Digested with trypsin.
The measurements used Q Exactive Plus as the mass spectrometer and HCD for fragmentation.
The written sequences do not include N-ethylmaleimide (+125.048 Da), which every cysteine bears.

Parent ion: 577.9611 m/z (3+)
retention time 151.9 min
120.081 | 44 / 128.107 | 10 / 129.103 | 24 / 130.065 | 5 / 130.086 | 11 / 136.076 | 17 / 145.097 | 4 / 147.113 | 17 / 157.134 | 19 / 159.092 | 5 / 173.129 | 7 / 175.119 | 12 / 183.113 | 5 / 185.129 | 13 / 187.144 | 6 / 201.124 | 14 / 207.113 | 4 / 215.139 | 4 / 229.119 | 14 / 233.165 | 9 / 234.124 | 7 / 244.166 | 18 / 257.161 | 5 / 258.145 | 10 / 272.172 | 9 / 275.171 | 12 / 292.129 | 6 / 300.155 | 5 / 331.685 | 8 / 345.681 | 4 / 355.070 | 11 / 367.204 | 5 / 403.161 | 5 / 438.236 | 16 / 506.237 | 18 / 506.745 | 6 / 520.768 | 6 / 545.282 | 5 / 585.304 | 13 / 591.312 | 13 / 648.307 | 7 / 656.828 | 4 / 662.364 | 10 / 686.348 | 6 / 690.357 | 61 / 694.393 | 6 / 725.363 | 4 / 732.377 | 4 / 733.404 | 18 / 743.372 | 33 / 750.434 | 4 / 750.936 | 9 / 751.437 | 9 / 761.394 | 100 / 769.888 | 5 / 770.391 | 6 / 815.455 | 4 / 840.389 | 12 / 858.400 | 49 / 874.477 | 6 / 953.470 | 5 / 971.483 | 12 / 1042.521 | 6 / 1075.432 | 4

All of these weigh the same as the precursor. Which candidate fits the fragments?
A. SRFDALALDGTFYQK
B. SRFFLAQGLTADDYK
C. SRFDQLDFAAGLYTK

A: SRFDALALDGTFYQK.

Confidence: 0.99
Annotated peaks: 147.113 y1, 275.171 y2, 438.236 y3, 585.304 y4, 686.348 y5, 743.372 y6, 858.400 y7, 971.483 y8, 1042.521 y9, 506.237 b4, 690.357 b6, 345.681 b6 2+, 761.394 b7, 874.477 b8, 129.103 y1-H2O, 130.086 y1-NH3, 257.161 y2-H2O, 258.145 y2-NH3, 725.363 y6-H2O, 840.389 y7-H2O, 953.470 y8-H2O, 662.364 a6, 733.404 a7, 157.134 AL-CO internal, 185.129 AL internal, 201.124 LD-CO internal, 229.119 LD internal, 292.129 YQ internal, 300.155 DAL internal, 120.081 immonium F, 136.076 immonium Y